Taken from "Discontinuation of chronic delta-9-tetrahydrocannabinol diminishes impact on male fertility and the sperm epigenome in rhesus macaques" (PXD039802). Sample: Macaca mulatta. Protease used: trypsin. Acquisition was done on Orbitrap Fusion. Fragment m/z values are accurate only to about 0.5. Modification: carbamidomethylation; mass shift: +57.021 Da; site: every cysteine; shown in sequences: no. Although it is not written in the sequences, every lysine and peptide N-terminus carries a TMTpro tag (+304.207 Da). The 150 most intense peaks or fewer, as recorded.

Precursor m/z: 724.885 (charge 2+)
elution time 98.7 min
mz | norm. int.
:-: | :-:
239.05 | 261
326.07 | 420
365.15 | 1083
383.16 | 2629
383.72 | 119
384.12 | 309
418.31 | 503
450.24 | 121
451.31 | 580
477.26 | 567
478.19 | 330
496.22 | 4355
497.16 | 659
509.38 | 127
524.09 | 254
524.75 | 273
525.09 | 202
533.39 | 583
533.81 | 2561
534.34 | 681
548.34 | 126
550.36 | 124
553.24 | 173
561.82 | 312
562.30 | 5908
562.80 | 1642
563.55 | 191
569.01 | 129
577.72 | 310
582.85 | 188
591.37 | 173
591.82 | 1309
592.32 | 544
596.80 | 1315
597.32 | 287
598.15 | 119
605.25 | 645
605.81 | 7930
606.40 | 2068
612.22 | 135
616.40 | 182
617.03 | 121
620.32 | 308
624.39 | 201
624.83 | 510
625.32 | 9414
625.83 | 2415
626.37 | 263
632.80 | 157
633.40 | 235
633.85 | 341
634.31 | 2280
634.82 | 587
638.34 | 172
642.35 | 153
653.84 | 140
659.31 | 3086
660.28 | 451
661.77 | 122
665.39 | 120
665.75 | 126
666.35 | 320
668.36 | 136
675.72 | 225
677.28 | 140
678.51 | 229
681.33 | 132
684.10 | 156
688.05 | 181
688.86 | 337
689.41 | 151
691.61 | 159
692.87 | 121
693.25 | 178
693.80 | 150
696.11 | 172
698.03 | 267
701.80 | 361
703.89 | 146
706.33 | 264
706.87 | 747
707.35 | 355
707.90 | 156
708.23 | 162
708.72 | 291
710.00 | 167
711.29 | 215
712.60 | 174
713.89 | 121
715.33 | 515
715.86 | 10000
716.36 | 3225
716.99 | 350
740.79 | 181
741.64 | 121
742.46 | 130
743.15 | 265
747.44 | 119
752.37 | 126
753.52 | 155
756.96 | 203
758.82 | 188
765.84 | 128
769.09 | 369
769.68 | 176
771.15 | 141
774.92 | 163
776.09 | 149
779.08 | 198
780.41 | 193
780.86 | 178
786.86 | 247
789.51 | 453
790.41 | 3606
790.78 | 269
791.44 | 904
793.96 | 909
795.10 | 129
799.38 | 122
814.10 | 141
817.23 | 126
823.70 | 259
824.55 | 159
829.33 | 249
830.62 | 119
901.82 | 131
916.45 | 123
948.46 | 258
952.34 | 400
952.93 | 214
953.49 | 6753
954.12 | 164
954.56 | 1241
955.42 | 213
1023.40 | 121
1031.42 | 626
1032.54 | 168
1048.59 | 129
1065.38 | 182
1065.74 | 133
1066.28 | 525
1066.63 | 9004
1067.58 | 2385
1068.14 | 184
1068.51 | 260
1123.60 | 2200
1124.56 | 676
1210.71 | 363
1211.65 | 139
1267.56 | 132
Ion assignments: 239.05 y2+, 326.07 y3+, 383.16 y4+, 496.22 y5+, 659.31 y6+, 829.33 y8+, 1031.42 y10+, 418.31 b1+, 533.39 b2+, 620.32 b3+, 790.41 b5+, 953.49 b6+, 1066.63 b7+, 1123.60 b8+, 1210.71 b9+, 365.15 y4-H2O+, 592.32 a3+, 715.86 precursor-H2O++, 497.16 y5+ iso1, 660.28 y6+ iso1, 1032.54 y10+ iso1, 1067.58 b7+ iso1, 1124.56 b8+ iso1, 1211.65 b9+ iso1
ID: IDSGLYLGSGY (confidence 99%)
Mods: only the fixed ones | Matched intensity: 43% | Neutral mass: 1447.755 Da | Order not shown by the fragments: G4-L5, G10-Y11